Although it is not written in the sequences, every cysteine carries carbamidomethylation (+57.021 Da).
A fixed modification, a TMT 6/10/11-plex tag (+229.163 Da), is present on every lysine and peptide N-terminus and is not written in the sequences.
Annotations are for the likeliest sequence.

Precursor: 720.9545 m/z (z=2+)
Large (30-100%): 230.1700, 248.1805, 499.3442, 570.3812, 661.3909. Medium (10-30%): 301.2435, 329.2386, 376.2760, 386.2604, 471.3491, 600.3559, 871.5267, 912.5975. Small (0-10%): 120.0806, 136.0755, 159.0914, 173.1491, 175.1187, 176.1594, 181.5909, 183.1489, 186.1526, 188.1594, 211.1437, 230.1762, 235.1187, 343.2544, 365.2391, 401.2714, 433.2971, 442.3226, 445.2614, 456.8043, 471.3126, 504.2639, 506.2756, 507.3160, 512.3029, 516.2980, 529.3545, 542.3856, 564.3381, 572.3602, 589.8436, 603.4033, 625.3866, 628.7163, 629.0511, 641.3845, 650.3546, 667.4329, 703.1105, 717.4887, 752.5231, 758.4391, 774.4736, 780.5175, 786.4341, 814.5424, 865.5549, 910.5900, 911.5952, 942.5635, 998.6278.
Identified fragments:
mz,ion
230.1700,intact tag
661.3909,y4
499.3442,b3
570.3812,b4
329.2386,b1
376.2760,y1
301.2435,a1
871.5267,y6
386.2604,b2
471.3491,a3
542.3856,a4
780.5175,b6
564.3381,y3
752.5231,a6
774.4736,y5
183.1489,int PL-CO
667.4329,b5
507.3160,y2
942.5635,y7
211.1437,int PL
Proposed sequence: VGLAPLPGMK (confident)
Molecular formula: C61[13C]8H119N13[15N]2O15S | Monoisotopic mass: 1439.8940 Da | Precursor error: +0.3 ppm | Share of listed intensity explained: 59% | Protein match: Receptor-type tyrosine-protein phosphatase gamma (Ptprg, F1LP13) | Location: 1189-1198 | Neutral mass: 1439.894 Da | Stretches of unproven order: none

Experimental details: The analysed material came from Rattus norvegicus. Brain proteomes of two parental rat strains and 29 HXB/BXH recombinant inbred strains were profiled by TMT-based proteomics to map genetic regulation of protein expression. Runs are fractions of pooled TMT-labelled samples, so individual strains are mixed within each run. Peptides were produced with trypsin as the protease. Acquired on Orbitrap Fusion with HCD.